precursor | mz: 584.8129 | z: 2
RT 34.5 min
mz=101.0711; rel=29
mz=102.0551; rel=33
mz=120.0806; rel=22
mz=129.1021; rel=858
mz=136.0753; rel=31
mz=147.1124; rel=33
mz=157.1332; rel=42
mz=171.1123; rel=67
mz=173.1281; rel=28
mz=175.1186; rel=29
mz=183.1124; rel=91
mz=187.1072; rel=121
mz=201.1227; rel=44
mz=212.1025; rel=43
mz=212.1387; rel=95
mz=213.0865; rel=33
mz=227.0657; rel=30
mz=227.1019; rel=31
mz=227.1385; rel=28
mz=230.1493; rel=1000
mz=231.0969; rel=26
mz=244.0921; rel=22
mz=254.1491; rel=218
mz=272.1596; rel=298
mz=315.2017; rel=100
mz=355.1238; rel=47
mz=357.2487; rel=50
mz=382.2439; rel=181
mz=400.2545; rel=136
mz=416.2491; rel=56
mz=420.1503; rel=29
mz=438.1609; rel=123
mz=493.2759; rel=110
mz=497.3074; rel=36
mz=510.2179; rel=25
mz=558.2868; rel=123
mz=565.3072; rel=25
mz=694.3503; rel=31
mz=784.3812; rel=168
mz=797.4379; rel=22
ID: VTAIPEPADQK, probability 99%
Modifications: none; Calculated monoisotopic mass: 1167.6136 Da; Precursor error: -2.0 ppm; Matched intensity: 43%; Bonds covered: 5 of 10; Source protein: Centrosome-associated protein ALMS1 (ALMS1, Q8TCU4); Position in protein: 554-564; Neutral mass: 1167.611 Da; Order not shown by the fragments: V1-T2, P5-E6, P7-Q10
Peak identities: 101.07: imm Q | 102.06: imm E | 129.10: y1-H2O | 147.11: y1 | 173.13: a2 | 183.11: b2-H2O | 201.12: b2 | 254.15: b3-H2O | 272.16: b3 | 510.22: internal-PEPAD | 558.29: y5 | 784.38: y7

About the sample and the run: Organism of origin: Homo sapiens. Sample conditions: method: strong cation exchange fractionation; extract: strong cation exchange peptide fraction; fraction: SCX fraction 2. For digestion, trypsin was used. Dissociation method: HCD.